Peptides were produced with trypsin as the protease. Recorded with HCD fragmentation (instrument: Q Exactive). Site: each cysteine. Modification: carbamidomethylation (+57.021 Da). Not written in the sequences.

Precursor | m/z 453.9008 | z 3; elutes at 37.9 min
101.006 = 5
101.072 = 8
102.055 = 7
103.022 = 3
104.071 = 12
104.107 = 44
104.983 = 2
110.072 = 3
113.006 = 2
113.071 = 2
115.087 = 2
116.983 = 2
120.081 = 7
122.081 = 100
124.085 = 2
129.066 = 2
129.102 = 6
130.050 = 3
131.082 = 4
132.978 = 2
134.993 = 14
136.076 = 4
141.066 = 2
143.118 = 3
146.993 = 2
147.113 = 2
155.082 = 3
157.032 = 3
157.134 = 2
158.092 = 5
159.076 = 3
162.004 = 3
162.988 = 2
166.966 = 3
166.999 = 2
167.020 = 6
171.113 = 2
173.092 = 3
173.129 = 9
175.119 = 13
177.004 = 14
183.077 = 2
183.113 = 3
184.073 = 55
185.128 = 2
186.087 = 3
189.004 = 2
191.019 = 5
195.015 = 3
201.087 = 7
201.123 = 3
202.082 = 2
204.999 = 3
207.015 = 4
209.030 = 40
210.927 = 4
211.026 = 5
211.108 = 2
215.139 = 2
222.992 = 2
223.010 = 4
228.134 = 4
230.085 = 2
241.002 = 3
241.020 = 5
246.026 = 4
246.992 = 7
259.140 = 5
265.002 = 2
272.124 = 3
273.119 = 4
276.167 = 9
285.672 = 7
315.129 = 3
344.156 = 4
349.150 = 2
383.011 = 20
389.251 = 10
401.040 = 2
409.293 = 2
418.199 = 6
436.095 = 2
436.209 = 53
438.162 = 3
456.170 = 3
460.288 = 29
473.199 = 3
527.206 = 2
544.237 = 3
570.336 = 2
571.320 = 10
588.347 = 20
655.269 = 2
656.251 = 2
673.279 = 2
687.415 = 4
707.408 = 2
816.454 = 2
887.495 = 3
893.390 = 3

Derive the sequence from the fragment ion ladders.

The neutral mass calculated from the precursor m/z 453.9008 and charge 3+ is 1358.681 Da.

y series | from C-terminus | start H2O + H+ (19.018):
y1 175.119: +156.101 = R
y2 276.167: +101.048 = T
y3 389.251: +113.084 = L/I
y4 460.288: +71.037 = A
y5 588.347: +128.059 = Q
y6 687.415: +99.068 = V
y7 816.454: +129.039 = E
y8 887.495: +71.041 = A
What is left from the last y ion to MH+: 472.19 = a gap of unknown composition

The b series is read from the N-terminus and starts from a proton (1.007):
b2 159.076: +158.069 = perhaps A + S, or G + T (order unknown)
b3 273.119: +114.043 = N
b4 344.156: +71.037 = A
b5 473.199: +129.043 = E
b6 544.237: +71.038 = A
b7 673.279: +129.042 = E

Result: (158.069 Da)NAEAEVQALTR, incomplete where a mass is shown. L stands for leucine or isoleucine, which have the same mass.

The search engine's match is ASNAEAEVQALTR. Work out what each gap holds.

158.069 Da is AS, whose residues add up to 158.069.
The whole peptide comes to 1358.679 Da, against 1358.681 measured.

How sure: secure, 99%
Annotation: 101.072 [imm Q]; 102.055 [imm E]; 131.082 [a2]; 141.066 [b2-H2O]; 158.092 [y1-NH3]; 159.076 [b2]; 175.119 [y1]; 259.140 [y2-NH3]; 272.124 [internal-AEA]; 273.119 [b3]; 276.167 [y2]; 285.672 [y5-H2O²⁺]; 315.129 [internal-NAE]; 344.156 [b4]; 389.251 [y3]; 456.170 [b5-NH3]; 460.288 [y4]; 473.199 [b5]; 527.206 [b6-NH3]; 544.237 [b6]; 570.336 [y5-H2O]; 571.320 [y5-NH3]; 588.347 [y5]; 655.269 [b7-H2O]; 656.251 [b7-NH3]; 673.279 [b7]; 687.415 [y6]; 816.454 [y7]; 887.495 [y8]